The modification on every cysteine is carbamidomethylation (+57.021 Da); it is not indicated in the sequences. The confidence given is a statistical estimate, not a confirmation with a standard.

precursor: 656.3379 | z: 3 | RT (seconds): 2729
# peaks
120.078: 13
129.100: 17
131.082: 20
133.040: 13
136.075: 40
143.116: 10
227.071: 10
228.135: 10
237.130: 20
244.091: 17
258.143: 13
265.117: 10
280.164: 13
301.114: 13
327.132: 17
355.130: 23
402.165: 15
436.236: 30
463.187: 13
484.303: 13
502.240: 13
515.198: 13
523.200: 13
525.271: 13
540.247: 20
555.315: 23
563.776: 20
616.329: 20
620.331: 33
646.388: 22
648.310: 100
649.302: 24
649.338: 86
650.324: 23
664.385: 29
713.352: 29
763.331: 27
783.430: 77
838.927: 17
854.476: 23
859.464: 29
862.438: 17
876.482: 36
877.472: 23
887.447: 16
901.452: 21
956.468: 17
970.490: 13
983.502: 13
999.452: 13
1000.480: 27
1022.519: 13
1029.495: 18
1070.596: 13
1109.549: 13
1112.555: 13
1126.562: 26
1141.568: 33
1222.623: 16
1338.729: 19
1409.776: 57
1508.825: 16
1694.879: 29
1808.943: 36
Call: SANEGVAVISYPDAVYRR
Confidence: 99%
Mods: none
Calculated monoisotopic mass: 1965.9908 Da
Precursor error: +0.5 ppm
Share of listed intensity explained: 42%
Backbone bonds with an ion: 10 of 17
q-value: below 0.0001
Precursor neutral mass: 1965.992 Da
Order not shown by the fragments: S1-A2, S10-Y11, P12-D13, A14-R18
Fragment annotation:
131.082	a2
136.075	immonium Y
228.135	internal GVA
301.114	internal NEG
402.165	b4
463.187	internal SYPD
540.247	b6-H2O
563.776	y9²⁺
620.331	y10²⁺
650.324	precursor-H2O³⁺
664.385	y5
783.430	y14²⁺
838.927	y15-H2O²⁺
859.464	y7-NH3
876.482	y7
1022.519	y8-NH3
1109.549	y9-NH3
1126.562	y9
1222.623	y10-NH3
1338.729	y11
1409.776	y12
1508.825	y13
1694.879	y15
1808.943	y16

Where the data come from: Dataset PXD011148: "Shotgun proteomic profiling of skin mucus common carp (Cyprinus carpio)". The sample was obtained from Cyprinus carpio. Digest: trypsin. These spectra were measured on TripleTOF 5600.